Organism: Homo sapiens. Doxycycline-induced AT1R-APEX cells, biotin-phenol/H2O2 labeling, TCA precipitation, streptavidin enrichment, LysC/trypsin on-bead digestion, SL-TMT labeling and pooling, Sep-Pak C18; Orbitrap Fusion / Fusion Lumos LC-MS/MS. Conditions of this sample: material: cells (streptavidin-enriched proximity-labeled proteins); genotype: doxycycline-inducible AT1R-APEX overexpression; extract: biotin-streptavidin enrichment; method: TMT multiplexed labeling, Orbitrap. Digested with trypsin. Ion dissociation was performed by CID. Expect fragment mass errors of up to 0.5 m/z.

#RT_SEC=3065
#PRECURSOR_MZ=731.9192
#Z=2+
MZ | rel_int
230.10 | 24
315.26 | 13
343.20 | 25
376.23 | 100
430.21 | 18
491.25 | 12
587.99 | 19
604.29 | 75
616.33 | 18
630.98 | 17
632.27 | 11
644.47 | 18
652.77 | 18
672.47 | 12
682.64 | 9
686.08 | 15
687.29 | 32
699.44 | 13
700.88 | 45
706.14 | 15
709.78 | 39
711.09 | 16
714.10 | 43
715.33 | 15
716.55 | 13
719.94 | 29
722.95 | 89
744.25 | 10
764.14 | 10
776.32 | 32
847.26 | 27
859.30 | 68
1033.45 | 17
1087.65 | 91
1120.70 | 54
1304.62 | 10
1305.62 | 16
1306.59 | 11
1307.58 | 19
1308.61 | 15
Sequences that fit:
1. [TMT6plex]-ISWAGDLDK[TMT6plex] [99%]
Precursor error: +0.4 ppm | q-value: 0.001 | Source protein: Myelin protein zero-like protein 1 (MPZL1, O95297) | Neutral mass: 1461.824 Da | Order not fixed by the main ion series: none
Peak labels: 376.23: y1, 1087.65: b8, 722.95: parent-18^2+, 604.29: y3, 859.30: b6, 1120.70: y8, 687.29: b4, 776.32: y5, 847.26: y6, 343.20: b1, 616.33: b3, 430.21: b2, 1033.45: y7, 315.26: a1, 491.25: y2, 744.25: b5